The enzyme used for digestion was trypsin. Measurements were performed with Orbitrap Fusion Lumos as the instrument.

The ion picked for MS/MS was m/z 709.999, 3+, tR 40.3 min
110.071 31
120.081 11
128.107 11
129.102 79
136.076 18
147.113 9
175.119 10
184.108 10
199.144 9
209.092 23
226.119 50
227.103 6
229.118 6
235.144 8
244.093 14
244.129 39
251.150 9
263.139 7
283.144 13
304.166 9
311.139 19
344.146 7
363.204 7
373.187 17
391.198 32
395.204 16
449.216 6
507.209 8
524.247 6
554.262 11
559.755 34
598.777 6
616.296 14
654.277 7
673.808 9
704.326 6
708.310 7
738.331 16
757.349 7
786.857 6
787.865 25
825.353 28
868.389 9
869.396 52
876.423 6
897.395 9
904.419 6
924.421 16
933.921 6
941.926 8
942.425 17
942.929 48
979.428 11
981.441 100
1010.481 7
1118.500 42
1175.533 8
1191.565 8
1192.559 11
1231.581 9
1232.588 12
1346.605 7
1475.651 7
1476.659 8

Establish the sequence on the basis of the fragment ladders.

The neutral mass is 2126.975 Da for the 3+ precursor at m/z 709.999.

y ions, from the C-terminus, starting at water plus a proton (19.018):
y1 175.119: +156.101 = R
y3 395.204: +220.085 = possibly G + Y (order not shown)
y4 524.247: +129.043 = E
y6 825.353: +301.106 = possibly D + W (order not shown)
y7 924.421: +99.068 = V
y8 981.441: +57.020 = G
y9 1118.500: +137.059 = H
y10 1231.581: +113.081 = L/I
y11 1346.605: +115.024 = D
y12 1475.651: +129.046 = E
MH+ - last y ion: 652.33 = residues left unassigned

Take a proton (1.007) as the start and read the b series from the N-terminus:
b2 244.129: +243.122 = possibly D + K, or R + S (order not shown)
b3 391.198: +147.069 = F
b4 554.262: +163.064 = Y
b 897.395: +343.133 = residues left unassigned
b 1010.481: +113.086 = L/I

b 554.262 plus y 1475.651 differs from the neutral mass plus two protons by 99.08 = V

Sequence with mass gaps: [243.122]FYVEDLHGV[301.106]E[220.085]R. L = Leu or Ile.

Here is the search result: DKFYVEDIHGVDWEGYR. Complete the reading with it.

243.122: DK, 243.122 by calculation
301.106: DW, 301.106 by calculation
220.085: GY, 220.085 by calculation
The peptide's calculated mass is 2126.970 Da.

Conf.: confident
Assignments: y8 = 981.441; y14(2+) = 869.396; b2-H2O = 226.119; y15(2+) = 942.929; y9 = 1118.500; b2 = 244.129; y9(2+) = 559.755; b3 = 391.198; H immonium = 110.071; y6 = 825.353; y13(2+) = 787.865; int(FY) = 311.139; Y immonium = 136.076; b3-H2O = 373.187; y7 = 924.421; y3 = 395.204; y12(2+) = 738.331; y10(2+) = 616.296; int(FY-CO) = 283.144; y10 iso1 = 1232.588; b4 = 554.262; F immonium = 120.081; y1 = 175.119; y10 = 1231.581; int(IH) = 251.150; b7 = 897.395; y11(2+) = 673.808; int(YVED) = 507.209; y12 iso1 = 1476.659; int(YV-CO) = 235.144; y12 = 1475.651; a3 = 363.204; y11 = 1346.605; int(VED) = 344.146; b8 = 1010.481; int(YV) = 263.139; y15-H2O(2+) = 933.921; parent-NH3(3+) = 704.326; b2-NH3 = 227.103; int(VE) = 229.118; y4 = 524.247